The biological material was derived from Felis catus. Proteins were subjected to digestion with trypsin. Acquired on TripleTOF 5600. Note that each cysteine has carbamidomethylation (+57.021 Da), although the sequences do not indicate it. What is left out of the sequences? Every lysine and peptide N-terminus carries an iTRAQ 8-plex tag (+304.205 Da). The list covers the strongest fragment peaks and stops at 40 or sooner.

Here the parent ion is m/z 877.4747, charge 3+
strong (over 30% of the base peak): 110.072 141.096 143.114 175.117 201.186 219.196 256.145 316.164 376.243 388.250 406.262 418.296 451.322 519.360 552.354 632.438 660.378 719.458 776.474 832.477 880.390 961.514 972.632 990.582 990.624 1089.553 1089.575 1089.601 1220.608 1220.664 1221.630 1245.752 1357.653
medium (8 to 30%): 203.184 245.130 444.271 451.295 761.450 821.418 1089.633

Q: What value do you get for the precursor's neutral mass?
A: The expression (m/z − 1.00728) × 3 evaluates to 2629.402 Da.

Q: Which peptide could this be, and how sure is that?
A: TLISGITPWHMQEATPFAVAR (prob. 99%)

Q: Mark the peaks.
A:
110.072: immonium H
175.117: y1
245.130: internal PF
316.164: internal PFA
406.262: b1
632.438: b3
660.378: y6
719.458: b4
776.474: b5
832.477: y8
961.514: y9
990.624: b7
1089.575: y10
1220.608: y11
1357.653: y12